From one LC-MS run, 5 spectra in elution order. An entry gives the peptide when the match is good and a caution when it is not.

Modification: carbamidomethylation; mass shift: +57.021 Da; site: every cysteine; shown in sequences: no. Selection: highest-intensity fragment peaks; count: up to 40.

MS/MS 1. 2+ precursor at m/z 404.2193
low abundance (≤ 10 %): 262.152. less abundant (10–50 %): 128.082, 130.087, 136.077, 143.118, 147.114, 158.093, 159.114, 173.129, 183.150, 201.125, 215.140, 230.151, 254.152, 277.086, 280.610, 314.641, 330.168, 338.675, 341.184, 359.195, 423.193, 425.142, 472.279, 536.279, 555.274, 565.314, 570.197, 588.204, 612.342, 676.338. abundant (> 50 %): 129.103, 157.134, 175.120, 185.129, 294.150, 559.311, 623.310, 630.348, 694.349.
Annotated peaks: 129.103 -> y1-H2O, 130.087 -> y1-NH3, 147.114 -> y1, 157.134 -> a2, 173.129 -> SI-CO internal, 185.129 -> b2, 201.125 -> SI internal, 230.151 -> y2-CH4SO, 254.152 -> b3-H2O, 277.086 -> EM(ox) internal, 294.150 -> y2, 330.168 -> SIE internal, 338.675 -> y6-H2O++, 359.195 -> y3-CH4SO, 423.193 -> y3, 472.279 -> y4-CH4SO, 536.279 -> y4, 559.311 -> y5-CH4SO, 623.310 -> y5, 630.348 -> y6-CH4SO, 676.338 -> y6-H2O, 694.349 -> y6
Proposed peptide: LASIEM(ox)K, confident, 99%
Bonds covered: 6 of 6 | Protein match: Single-pass membrane and coiled-coil domain-containing protein 3 (SMCO3, A2RU48) | Residues whose order the peaks leave open: none

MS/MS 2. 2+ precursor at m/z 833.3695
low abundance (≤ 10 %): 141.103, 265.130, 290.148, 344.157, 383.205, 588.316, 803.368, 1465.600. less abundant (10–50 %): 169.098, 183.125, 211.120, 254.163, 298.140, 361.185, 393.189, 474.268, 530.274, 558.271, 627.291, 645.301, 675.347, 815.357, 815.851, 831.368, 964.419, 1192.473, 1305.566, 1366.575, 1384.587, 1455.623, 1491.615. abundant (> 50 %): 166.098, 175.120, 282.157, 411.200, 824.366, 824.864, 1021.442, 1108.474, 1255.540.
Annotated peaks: -
Proposed peptide: not identified

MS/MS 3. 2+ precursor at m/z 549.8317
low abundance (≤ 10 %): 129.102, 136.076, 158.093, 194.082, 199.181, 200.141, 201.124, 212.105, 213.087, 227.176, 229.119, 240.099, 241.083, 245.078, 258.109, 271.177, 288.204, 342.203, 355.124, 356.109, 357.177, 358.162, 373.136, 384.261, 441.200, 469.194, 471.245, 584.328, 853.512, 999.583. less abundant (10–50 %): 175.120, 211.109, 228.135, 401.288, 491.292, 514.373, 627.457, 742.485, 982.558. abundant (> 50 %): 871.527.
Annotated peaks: 158.093 -> y1-NH3, 175.120 -> y1, 199.181 -> II-CO internal, 200.141 -> a2, 201.124 -> DI-CO internal, 211.109 -> b2-NH3, 227.176 -> II internal, 228.135 -> b2, 229.119 -> DI internal, 240.099 -> QE-H2O internal, 245.078 -> ED internal, 258.109 -> QE internal, 271.177 -> y2-NH3, 288.204 -> y2, 342.203 -> DII internal, 355.124 -> QED-H2O internal, 357.177 -> b3, 358.162 -> EDI internal, 373.136 -> QED internal, 384.261 -> y3-NH3, 401.288 -> y3, 471.245 -> EDII internal, 491.292 -> y8-H2O++, 514.373 -> y4, 627.457 -> y5, 742.485 -> y6, 853.512 -> y7-H2O, 871.527 -> y7, 982.558 -> y8-NH3, 999.583 -> y8
Proposed peptide: VQEDIILLR, confident, 99%
Bonds covered: 8 of 8 | Protein match: Lactase-like protein (LCTL, Q6UWM7) | Residues whose order the peaks leave open: none

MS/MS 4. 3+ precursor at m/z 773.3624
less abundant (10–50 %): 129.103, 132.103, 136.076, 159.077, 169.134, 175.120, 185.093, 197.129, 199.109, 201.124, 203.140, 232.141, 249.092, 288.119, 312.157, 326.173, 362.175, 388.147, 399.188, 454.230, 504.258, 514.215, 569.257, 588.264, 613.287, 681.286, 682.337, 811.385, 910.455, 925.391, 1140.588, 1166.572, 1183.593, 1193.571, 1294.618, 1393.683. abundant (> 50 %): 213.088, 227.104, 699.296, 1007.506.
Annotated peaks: -
Proposed peptide: unassigned

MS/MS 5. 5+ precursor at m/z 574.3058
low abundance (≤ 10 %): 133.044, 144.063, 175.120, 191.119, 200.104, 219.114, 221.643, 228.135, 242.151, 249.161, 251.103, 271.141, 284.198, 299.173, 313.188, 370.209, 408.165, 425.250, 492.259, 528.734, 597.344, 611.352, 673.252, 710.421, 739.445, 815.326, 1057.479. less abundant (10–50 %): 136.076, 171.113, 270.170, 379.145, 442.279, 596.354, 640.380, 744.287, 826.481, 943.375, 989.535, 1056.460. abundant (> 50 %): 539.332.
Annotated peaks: 133.044 -> Imm-C(cam), 136.076 -> Imm-Y, 171.113 -> LG internal, 175.120 -> y1, 191.119 -> a2, 200.104 -> AQ internal, 219.114 -> b2, 221.643 -> y4++, 228.135 -> GAV internal, 242.151 -> QL internal, 251.103 -> YS internal, 270.170 -> y5++, 271.141 -> AAQ internal, 284.198 -> LLG internal, 299.173 -> GAVA internal, 313.188 -> AQL internal, 379.145 -> b3, 425.250 -> y4-NH3, 442.279 -> y4, 539.332 -> y5, 640.380 -> y6, 673.252 -> b5, 739.445 -> y7, 744.287 -> b6, 815.326 -> b7, 826.481 -> y8, 943.375 -> b8, 1056.460 -> b9
Proposed peptide: AFCYMAAQLLGAVAGAAVLYSVTPPAVR, confident, 99%
Bonds covered: 13 of 27 | Protein match: Lens fiber major intrinsic protein (MIP, P30301) | Residues whose order the peaks leave open: A1-F2, Y4-M5, L10-Y20, P25-V27

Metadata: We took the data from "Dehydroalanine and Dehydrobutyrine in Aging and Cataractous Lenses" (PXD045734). Sample organism: Homo sapiens. The study quantifies dehydroalanine and dehydrobutyrine modifications on human lens proteins as a function of donor age and age-related nuclear cataract. Lenses from donors of different age groups, with or without cataract, were dissected into regions and fractionated by solubility before label-free proteomics. Recorded for this sample: material: lens fiber cells; extract: urea-insoluble fraction. Proteins were subjected to digestion with trypsin. The mass spectrometer used was Q Exactive, with HCD as the fragmentation method.